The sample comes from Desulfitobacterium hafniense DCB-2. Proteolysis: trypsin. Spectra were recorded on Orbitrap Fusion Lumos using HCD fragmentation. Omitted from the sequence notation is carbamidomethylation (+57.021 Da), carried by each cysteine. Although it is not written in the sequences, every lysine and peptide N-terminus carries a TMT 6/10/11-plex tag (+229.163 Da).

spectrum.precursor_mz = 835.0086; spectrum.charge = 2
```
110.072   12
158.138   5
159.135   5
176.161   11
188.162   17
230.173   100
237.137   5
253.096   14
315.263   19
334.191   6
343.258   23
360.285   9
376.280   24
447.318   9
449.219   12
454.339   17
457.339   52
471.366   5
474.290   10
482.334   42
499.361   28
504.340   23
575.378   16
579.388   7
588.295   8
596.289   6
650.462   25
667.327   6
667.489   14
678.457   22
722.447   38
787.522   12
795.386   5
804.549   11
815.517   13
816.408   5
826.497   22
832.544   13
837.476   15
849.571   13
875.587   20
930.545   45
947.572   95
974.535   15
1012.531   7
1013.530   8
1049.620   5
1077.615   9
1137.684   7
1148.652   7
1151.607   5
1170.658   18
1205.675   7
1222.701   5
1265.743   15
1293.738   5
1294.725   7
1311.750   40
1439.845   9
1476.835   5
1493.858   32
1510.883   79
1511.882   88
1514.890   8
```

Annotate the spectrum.
376.28 y1
447.32 y2
504.34 y3
575.38 y4
722.45 y5
837.48 y6
974.54 y7
1170.66 y9
343.26 b1
499.36 b2
832.54 b5
947.57 b6
474.29 b6 2+
1222.70 b9
1293.74 b10
482.33 b2-NH3
579.39 b3-NH3
678.46 b4-NH3
815.52 b5-NH3
930.55 b6-NH3
1077.62 b7-NH3
1148.65 b8-NH3
1205.68 b9-NH3
315.26 a1
471.37 a2
804.55 a5
1265.74 a10
826.50 precursor-NH3 2+
237.14 VH internal
253.10 HD internal
334.19 PVH internal
449.22 PVHD internal
596.29 PVHDF internal
667.33 PVHDFA internal
110.07 Imm-H
230.17 intact tag

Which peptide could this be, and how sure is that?
LRPVHDFAGAK (99%)